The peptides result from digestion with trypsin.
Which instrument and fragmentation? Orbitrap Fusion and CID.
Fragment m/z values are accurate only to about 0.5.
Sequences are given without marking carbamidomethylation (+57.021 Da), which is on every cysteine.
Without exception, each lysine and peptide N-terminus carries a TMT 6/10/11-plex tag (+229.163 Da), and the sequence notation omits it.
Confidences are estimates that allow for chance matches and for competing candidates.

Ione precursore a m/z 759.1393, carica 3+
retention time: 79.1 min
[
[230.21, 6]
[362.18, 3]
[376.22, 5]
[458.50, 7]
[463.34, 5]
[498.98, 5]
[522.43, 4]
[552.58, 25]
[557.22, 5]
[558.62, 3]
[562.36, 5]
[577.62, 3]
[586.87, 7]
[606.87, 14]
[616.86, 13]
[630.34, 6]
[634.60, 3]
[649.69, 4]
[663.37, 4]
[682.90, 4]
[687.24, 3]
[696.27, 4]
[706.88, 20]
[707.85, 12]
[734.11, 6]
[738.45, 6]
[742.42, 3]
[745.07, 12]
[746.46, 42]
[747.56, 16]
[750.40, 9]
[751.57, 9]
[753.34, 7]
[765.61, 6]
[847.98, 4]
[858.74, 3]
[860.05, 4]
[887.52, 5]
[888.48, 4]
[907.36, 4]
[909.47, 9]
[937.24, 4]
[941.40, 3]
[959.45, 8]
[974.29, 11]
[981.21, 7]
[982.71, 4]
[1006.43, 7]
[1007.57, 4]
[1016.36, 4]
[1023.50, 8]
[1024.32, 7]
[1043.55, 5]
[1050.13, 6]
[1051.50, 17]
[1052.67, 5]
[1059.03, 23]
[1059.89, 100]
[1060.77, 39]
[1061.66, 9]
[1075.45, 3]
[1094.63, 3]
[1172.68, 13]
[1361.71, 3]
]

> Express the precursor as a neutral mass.
The value is 2274.396 Da, the product of (m/z − 1.00728) and 3.

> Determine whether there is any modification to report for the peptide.
The answer is no.

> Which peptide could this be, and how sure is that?
VEVKEEKPSVSK (confidence 0.99)

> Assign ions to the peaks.
376.22 -> y1 | 463.34 -> y2 | 522.43 -> b5²⁺ | 552.58 -> y6²⁺ | 557.22 -> b3 | 562.36 -> y3 | 586.87 -> b6²⁺ | 606.87 -> y10³⁺ | 616.86 -> y7²⁺ | 746.46 -> y5 | 747.56 -> y5 13C | 765.61 -> b7²⁺ | 860.05 -> y9²⁺ | 909.47 -> y10²⁺ | 974.29 -> y11²⁺ | 1043.55 -> b5 | 1172.68 -> b6 | 1361.71 -> y8

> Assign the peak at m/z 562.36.
m/z 562.36 is assigned as y3, that is, the last 3 residues (VSK), charge 1+.

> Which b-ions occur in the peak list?
b3, b5, b6 and b7.

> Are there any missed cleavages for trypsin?
1, namely after K4.

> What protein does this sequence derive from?
Band 4.1-like protein 2 (EPB41L2, O43491), residues 141 to 152.